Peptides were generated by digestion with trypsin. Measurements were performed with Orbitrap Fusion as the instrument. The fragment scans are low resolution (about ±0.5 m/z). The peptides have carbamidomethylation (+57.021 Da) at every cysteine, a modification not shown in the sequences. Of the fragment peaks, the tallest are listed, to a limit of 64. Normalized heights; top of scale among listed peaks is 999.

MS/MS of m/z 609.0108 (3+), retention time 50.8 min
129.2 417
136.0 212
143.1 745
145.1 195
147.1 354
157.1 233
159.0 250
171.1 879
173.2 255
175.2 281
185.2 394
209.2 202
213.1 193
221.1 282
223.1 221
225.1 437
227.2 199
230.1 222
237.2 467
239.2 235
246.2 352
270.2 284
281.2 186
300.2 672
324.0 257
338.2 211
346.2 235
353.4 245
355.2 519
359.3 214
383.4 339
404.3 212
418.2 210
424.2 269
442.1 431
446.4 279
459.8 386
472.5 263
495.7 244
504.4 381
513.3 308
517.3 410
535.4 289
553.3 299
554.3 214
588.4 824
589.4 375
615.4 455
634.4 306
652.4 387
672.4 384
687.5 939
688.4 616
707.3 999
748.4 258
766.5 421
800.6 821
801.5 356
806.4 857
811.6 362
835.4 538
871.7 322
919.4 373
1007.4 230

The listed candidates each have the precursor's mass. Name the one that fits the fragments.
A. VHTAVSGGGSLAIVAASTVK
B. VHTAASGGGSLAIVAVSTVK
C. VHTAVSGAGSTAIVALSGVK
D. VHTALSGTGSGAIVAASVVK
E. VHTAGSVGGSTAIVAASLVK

VHTAGSVGGSTAIVAASLVK, option E.

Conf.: high, 99%
Annotation: 147.1: y1, 246.2: y2, 359.3: y3, 446.4: y4, 517.3: y5, 588.4: y6, 687.5: y7, 800.6: y8, 871.7: y9, 237.2: b2, 338.2: b3, 553.3: b6, 652.4: b7, 355.2: b8 2+, 766.5: b9, 513.3: b12 2+, 129.2: y1-H2O, 535.4: b6-H2O, 634.4: b7-H2O, 748.4: b9-H2O, 209.2: a2, 589.4: y6 13C, 801.5: y8 13C